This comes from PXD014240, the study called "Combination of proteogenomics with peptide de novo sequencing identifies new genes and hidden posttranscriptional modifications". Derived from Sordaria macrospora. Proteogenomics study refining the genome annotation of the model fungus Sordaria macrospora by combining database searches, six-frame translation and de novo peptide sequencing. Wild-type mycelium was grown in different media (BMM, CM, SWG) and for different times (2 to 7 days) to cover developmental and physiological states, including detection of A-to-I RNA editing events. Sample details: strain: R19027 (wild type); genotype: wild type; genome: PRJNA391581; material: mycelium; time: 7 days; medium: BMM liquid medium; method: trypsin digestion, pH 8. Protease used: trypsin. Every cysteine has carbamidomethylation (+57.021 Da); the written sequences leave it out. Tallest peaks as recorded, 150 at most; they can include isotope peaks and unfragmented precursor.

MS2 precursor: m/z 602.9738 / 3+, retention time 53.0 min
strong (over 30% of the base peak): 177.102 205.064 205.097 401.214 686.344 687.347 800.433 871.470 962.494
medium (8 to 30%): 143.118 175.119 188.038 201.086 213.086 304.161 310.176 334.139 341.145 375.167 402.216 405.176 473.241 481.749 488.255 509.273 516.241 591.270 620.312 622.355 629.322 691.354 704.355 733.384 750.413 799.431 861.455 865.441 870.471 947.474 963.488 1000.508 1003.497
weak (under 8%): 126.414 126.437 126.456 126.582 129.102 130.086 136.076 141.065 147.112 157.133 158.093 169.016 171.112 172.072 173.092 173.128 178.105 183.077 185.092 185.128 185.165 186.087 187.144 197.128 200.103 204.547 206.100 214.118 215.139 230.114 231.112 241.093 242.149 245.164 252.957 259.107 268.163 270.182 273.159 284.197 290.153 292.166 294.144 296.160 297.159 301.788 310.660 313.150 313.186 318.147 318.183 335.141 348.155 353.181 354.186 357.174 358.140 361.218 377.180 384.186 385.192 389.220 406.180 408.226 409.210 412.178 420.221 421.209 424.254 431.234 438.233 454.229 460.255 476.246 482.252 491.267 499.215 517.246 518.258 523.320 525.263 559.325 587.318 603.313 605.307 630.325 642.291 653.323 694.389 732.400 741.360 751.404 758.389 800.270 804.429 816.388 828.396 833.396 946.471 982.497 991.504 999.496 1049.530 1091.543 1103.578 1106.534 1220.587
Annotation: y1 +K 147.112, y2 +Y 310.176, y3 +Q 438.233, y4 +A 509.273, y5 +L 622.355, y6 +Q 750.413, y7 +D 865.441, y8 +P 962.494, y8++ 481.749, y9 +S 1049.530, y9++ 525.263, y10 +G 1106.534, y11 +N 1220.587, b2 +GM(ox) 205.064, b3 +I 318.147, b4 +G 375.167, b5 +I 488.255, b6 +V 587.318, b8 +NG 758.389, y1-H2O 129.102, y1-NH3 130.086, y2-H2O 292.166, y3-H2O 420.221, y3-NH3 421.209, y6-NH3 733.384, y8-NH3++ 473.241, b2-CH4SO 141.065, b5-CH4SO 424.254, b6-CH4SO 523.320, b8-CH4SO 694.389, b8-NH3 741.360, b9-NH3 828.396, a3 290.153, a5 460.255, a6 559.325, int(GIV) 270.182, int(IGI) 284.197, int(QLA) 313.186, int(PDQ) 341.145, int(DQL) 357.174, int(M(ox)IGI) 431.234, int(PDQL) 454.229, int(LAQY) 476.246, int(PDQLAQ) 653.323, imm(Y) 136.076, y8++ iso1 482.252
Hits:
* GM(ox)IGIVNGSPDQLAQYK, probability 99%
Mods: oxidation on M2 | Monoisotopic mass: 1805.8982 Da | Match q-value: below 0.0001 | Taxon: Sordaria macrospora | Measured neutral mass: 1805.900 Da | Residues whose order the peaks leave open: G1-M2
Likely also present: GFEALGIDPER [z=2] - y1 175.119, b2 205.097, y2 304.161, b3 334.139, y3 401.214, b4 405.176, y4 516.241, b5 518.258, y5 629.322, y6 686.344, y7 799.431, y8 870.471